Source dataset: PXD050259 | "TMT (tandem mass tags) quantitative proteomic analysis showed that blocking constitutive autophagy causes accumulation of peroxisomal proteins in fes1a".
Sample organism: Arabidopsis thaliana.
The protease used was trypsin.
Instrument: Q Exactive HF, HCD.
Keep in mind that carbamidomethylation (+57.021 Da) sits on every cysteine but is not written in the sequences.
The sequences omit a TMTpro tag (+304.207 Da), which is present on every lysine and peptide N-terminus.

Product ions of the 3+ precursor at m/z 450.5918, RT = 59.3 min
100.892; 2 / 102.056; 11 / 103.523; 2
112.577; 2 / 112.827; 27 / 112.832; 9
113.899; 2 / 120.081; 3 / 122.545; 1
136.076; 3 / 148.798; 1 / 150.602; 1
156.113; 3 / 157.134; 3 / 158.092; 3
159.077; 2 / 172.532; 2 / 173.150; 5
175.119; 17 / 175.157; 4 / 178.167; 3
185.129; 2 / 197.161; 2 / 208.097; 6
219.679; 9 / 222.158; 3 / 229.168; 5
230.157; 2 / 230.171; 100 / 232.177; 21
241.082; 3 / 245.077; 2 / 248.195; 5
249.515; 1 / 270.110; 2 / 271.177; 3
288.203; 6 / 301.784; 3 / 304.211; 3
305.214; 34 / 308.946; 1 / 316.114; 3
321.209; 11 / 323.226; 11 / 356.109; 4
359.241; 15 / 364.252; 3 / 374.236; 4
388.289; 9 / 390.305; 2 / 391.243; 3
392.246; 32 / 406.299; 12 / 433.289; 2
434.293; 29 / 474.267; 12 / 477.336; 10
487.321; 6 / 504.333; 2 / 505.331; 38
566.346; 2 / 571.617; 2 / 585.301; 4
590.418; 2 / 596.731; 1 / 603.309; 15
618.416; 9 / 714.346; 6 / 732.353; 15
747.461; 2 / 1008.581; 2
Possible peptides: {"SLLEEDAIR": "99%"}
Modified residues: only the fixed ones; Monoisotopic mass: 1348.7523 Da; Intensity explained: 42%; Cleavages seen: 8 of 8; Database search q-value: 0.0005; Precursor neutral mass: 1348.754 Da; Order not shown by the fragments: none
Explained peaks: imm E (102.06) | y1-NH3+ (158.09) | y1+ (175.12) | y2-NH3+ (271.18) | y2+ (288.20) | whole tag (305.21) | internal EDA (316.11) | y3+ (359.24) | a1+ (364.25) | b1+ (392.25) | y4+ (474.27) | a2+ (477.34) | b2-H2O+ (487.32) | b2+ (505.33) | y5-H2O+ (585.30) | a3+ (590.42) | y5+ (603.31) | b3+ (618.42) | y6-H2O+ (714.35) | y6+ (732.35) | b4+ (747.46)